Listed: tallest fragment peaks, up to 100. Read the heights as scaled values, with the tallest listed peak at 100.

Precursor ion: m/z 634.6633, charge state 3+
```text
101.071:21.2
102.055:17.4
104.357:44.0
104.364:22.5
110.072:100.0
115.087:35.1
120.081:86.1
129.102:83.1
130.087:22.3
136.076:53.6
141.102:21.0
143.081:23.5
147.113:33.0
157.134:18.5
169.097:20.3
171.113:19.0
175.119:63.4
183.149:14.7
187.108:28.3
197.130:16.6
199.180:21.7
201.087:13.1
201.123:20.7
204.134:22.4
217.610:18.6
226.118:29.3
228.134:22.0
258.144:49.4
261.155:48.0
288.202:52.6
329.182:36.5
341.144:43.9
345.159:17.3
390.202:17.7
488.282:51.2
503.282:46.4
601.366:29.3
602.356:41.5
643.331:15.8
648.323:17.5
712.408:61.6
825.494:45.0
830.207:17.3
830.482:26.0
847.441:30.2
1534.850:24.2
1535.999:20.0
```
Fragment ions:
y_1	147.113
y_2	204.134
y_3	261.155
y_4	390.202
y_5	503.282
y_6	602.356
y_8	847.441
b_2	258.144
y_1-H2O	129.102
y_1-NH3	130.087
y_2-NH3	187.108
int(NMV)	345.159
E immonium	102.055
H immonium	110.072
F immonium	120.081
Best hit: KEEFHASILNMVIEGGK
Confidence: very high
Mods: none
Precursor error: -1.9 ppm
Matched intensity: 41%
Backbone bonds with an ion: 8 of 16
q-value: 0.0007
Organism: Bordetella bronchiseptica

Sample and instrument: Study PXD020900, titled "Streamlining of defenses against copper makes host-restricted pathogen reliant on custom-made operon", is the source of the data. Sample: Bordetella bronchiseptica. Recorded for this sample: material: cells; medium: Stainer-Scholte medium. Digestion was done with trypsin. Spectra from Q Exactive.